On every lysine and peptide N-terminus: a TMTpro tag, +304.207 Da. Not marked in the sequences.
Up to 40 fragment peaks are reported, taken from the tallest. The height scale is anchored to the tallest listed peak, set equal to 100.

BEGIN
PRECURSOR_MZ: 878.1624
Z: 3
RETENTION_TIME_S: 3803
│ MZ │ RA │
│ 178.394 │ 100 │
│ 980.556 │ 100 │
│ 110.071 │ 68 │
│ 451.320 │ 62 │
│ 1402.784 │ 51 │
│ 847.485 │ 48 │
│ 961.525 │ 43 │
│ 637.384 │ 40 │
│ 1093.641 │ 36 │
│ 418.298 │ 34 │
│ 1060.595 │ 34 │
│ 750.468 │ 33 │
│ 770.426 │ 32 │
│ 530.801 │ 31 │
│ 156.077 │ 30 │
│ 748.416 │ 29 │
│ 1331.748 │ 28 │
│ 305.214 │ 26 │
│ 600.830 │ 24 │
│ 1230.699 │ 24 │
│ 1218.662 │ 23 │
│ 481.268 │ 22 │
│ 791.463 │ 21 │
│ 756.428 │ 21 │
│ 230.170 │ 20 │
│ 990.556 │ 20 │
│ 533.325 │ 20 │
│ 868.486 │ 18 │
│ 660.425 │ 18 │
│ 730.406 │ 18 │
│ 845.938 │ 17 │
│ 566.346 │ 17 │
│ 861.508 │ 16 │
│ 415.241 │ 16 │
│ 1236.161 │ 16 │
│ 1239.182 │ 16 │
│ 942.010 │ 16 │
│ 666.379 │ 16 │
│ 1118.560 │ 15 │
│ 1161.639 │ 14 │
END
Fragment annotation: 451.320: y1 +K; 566.346: y2 +D; 637.384: y3 +A; 750.468: y4 +I; 980.556: y6 +TE; 1093.641: y7 +I; 1230.699: y8 +H; 418.298: b1 +L; 533.325: b2 +D; 748.416: b4 +NT; 847.485: b5 +V; 961.525: b6 +N; 1060.595: b7 +V; 1161.639: b8 +T; 1218.662: b9 +G; 1331.748: b10 +L; 1402.784: b11 +A; 770.426: b12++ +H; 942.010: b15++ +ITE; 730.406: b4-H2O; 868.486: b14-H2O++; 110.071: Imm-H; 305.214: intact tag
Likeliest peptide: LDNTVNVTGLAHITEIADK
Confidence in the match: very strong
Other possibilities: none close
Molecular formula: C103[13C]14H196N26[15N]4O37; Precursor mass error: -2.8 ppm; Matched intensity: 66%; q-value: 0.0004; From protein: rRNA biogenesis protein RRP5 (RRP5, Q05022); Measured neutral mass: 2631.465 Da

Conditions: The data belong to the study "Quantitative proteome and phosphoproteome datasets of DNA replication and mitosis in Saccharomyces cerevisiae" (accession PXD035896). Sample origin: Saccharomyces cerevisiae. Conditions of this sample: strain: W303; material: cells; genotype: wild type; medium: YEPD (yeast extract, peptone, glucose); method: TMT isobaric labelling. The proteins underwent trypsin digestion. Ions fragmented via HCD.